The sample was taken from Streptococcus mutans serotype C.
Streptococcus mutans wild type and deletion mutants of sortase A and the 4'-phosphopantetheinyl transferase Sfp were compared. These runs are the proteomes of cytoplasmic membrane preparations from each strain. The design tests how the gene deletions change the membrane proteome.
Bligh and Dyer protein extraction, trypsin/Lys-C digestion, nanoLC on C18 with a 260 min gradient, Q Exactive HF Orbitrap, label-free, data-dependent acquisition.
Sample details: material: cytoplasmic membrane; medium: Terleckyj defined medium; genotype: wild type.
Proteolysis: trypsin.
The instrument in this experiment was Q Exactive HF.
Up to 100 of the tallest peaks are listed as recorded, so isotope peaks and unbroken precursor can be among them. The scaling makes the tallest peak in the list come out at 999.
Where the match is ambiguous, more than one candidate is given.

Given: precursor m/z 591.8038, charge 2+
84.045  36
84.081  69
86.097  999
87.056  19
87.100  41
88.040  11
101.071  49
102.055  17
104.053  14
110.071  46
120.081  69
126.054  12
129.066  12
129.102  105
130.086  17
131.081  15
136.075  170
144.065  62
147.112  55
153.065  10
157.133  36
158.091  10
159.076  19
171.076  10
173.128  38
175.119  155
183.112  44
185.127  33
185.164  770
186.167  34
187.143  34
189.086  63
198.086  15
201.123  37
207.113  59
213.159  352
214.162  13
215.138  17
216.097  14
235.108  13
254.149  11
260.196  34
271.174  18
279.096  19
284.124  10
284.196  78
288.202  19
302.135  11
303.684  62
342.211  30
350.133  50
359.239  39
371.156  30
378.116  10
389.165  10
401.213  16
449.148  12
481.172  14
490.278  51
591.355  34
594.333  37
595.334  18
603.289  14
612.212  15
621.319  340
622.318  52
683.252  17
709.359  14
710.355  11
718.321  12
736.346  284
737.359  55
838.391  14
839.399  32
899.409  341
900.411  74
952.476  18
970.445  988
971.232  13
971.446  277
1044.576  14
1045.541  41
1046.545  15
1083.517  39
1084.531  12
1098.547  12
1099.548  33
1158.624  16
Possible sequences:
1. VIAYDMMAIR [very strong]
PTMs: none | Chemical formula: C52H87N13O14S2 | Theoretical neutral mass: 1181.5937 Da | Error: -0.5 ppm | Explained intensity: 78% | Measured neutral mass: 1181.593 Da
Matched peaks: 175.119: y1 | 288.202: y2 | 359.239: y3 | 490.278: y4 | 621.319: y5 | 736.346: y6 | 899.409: y7 | 970.445: y8 | 213.159: b2 | 284.196: b3 | 158.091: y1-NH3 | 271.174: y2-NH3 | 342.211: y3-NH3 | 185.164: a2 | 157.133: internal IA-CO | 185.127: internal IA | 207.113: internal AY-CO | 235.108: internal AY | 279.096: internal YD | 350.133: internal AYD | 378.116: internal DMM | 449.148: internal DMMA | 481.172: internal AYDM | 86.097: imm. L/I | 88.040: imm. D | 104.053: imm. M | 136.075: imm. Y | 87.100: imm. L/I iso1 | 186.167: a2 iso1 | 214.162: b2 iso1 | 622.318: y5 iso1 | 900.411: y7 iso1 | 971.446: y8 iso1